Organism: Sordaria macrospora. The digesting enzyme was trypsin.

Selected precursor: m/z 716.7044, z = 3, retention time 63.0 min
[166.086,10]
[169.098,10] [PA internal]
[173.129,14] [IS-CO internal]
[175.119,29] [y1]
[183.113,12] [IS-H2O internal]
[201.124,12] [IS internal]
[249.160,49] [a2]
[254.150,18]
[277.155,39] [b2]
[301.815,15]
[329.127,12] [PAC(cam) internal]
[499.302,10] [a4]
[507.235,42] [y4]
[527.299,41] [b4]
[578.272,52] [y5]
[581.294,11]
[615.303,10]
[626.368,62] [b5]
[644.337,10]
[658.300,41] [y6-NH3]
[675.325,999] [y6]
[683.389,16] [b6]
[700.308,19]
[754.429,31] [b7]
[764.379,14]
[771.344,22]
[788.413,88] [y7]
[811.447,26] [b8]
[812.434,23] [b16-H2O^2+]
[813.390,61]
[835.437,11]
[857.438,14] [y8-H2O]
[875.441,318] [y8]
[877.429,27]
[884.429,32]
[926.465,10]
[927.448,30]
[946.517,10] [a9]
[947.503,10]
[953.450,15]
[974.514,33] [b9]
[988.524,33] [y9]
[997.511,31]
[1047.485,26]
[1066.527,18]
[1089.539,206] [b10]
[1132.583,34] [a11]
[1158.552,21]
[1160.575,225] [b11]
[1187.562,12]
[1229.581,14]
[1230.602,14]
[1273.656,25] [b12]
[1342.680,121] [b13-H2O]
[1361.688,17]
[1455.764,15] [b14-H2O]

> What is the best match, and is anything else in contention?
1) YIIHVGAGYDAISIPAC(cam)TAR [very high, 99%]

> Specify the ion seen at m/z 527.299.
At m/z 527.299 the ion is b4, which denotes the first 4 residues (YIIH), charge 1+.

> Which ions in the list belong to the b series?
b2, b4, b5, b6, b7, b8, b9, b10, b11 and b12.

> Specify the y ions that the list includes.
y1, y4, y5, y6, y7, y8 and y9.